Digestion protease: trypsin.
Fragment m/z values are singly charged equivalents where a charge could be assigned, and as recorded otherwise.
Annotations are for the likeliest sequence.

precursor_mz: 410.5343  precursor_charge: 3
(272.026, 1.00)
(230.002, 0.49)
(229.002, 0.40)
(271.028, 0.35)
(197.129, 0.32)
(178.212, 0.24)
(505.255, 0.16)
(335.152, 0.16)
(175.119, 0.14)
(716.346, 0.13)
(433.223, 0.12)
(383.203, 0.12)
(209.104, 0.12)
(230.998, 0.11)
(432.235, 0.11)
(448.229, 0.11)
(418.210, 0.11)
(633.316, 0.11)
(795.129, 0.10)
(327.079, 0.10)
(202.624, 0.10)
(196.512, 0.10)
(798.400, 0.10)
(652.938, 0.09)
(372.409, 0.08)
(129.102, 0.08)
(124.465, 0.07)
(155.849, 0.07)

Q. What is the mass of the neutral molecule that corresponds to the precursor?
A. The neutral mass is 1228.581 Da, from (m/z − 1.00728) × 3.

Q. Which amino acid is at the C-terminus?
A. Arginine [R].

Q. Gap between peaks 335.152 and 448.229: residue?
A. Gap of 113.077 observed, consistent with residue mass 113.084 for leucine or isoleucine (L/I).

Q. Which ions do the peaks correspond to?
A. 175.119 y1 | 335.152 y2 | 432.235 b4-H2O | 433.223 b4-NH3 | 448.229 y3 | 505.255 y4 | 633.316 y5

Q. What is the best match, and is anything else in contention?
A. QLAHM[Oxidation]QGLC[Carbamidomethyl]R
P(correct): 0.99
Alternatives: nothing close